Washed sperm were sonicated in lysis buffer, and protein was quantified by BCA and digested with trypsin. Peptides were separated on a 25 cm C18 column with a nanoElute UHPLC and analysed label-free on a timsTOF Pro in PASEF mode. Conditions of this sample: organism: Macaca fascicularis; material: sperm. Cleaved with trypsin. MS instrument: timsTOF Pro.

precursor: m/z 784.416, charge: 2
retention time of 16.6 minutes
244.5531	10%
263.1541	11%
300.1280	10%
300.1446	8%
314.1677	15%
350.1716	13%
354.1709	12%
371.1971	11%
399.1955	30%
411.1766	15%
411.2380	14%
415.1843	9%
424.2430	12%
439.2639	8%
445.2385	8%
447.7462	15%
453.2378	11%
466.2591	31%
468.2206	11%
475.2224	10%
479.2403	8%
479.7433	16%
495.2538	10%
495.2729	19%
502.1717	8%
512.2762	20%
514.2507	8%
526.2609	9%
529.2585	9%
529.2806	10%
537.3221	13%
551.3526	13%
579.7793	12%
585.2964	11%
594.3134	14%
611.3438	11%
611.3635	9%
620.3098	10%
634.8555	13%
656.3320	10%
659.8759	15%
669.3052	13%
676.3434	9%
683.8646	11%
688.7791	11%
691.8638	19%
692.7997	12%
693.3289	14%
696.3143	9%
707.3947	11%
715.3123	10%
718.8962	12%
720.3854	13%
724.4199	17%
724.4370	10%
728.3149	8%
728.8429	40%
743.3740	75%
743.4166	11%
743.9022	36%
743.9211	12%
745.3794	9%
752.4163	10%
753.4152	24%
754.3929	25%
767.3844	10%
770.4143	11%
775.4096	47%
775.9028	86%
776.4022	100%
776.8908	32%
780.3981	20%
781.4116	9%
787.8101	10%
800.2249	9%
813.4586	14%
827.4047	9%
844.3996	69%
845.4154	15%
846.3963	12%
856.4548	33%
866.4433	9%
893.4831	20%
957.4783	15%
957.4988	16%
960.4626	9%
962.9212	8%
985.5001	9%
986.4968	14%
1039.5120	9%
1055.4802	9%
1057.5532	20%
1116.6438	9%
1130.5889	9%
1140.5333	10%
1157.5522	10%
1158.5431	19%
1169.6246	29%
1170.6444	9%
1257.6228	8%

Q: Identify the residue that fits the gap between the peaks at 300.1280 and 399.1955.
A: The match is valine (V): gap 99.0675, residue mass 99.0684.

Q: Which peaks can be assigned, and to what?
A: {"y5": 620.3098, "y7 +SH": 844.3996, "y8 +I": 957.4988, "y8++": 479.2403, "y10 +LV": 1169.6246, "y11++ +V": 634.8555, "y12++ +N": 691.8638, "y13++ +G": 720.3854, "b3 +QGN": 300.1280, "b4 +V": 399.1955, "b5 +L": 512.2762, "b6 +V": 611.3438, "b7 +I": 724.4370, "y4-NH3": 475.2224, "y7-CH4SO": 780.3981, "y8-CH4SO": 893.4831, "y9-NH3": 1039.5120, "y12-CH4SO++": 659.8759, "b5-NH3": 495.2538, "b6-NH3": 594.3134, "b7-NH3": 707.3947, "b11-NH3": 1130.5889, "a4": 371.1971, "parent-CH4SO++": 752.4163, "parent-H2O++": 775.4096, "parent-NH3++": 775.9028, "parent-NH3++ iso1": 776.4022}

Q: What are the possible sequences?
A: QGNVLVISHQAVM(ox)R, probability 0.99

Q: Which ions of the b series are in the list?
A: b3, b4, b5, b6 and b7.

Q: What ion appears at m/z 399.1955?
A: Identity of m/z 399.1955: b4 - the first 4 residues (QGNV), charge 1+.

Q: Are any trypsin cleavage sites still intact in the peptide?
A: None.